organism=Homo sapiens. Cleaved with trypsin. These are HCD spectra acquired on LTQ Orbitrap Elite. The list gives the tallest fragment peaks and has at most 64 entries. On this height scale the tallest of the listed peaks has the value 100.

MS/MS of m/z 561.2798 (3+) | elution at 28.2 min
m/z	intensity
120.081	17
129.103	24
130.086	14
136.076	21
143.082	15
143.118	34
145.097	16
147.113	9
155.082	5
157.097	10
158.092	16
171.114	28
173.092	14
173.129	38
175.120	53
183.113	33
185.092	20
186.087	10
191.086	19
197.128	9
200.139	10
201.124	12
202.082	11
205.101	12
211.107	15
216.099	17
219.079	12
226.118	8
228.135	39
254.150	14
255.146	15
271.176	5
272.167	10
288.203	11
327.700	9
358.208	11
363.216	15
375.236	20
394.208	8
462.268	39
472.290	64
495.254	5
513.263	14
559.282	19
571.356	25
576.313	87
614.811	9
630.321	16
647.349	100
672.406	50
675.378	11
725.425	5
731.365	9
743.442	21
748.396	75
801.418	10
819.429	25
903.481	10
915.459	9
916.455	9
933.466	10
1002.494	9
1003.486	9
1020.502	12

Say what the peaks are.
647.349 (y6) | 576.313 (y5) | 748.396 (y7) | 175.120 (y1) | 462.268 (y4) | 228.135 (b2) | 173.129 (int SI-CO) | 183.113 (int SI-H2O) | 819.429 (y8) | 375.236 (y3) | 559.282 (y5-NH3) | 191.086 (int MS-CO) | 216.099 (int NT) | 145.097 (int AT-CO) | 630.321 (y6-NH3) | 158.092 (y1-NH3) | 211.107 (b2-NH3) | 173.092 (int AT) | 513.263 (b5-H2O) | 1020.502 (y10) | 201.124 (int SI) | 219.079 (int MS) | 358.208 (y3-NH3) | 202.082 (int SN) | 288.203 (y2) | 801.418 (y8-H2O) | 933.466 (y9) | 186.087 (int NA) | 200.139 (a2) | 1003.486 (y10-NH3) | 1002.494 (y10-H2O) | 731.365 (y7-NH3) | 916.455 (y9-NH3) | 915.459 (y9-H2O) | 271.176 (y2-NH3) | 155.082 (int AT-H2O)

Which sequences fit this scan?
LNTTTMSNATANSSIR [near certain, 99%]

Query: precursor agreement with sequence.
Theory gives m/z 561.2773; the error is then +4.4 ppm.

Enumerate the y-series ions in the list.
y1, y2, y3, y4, y5, y6, y7, y8, y9 and y10.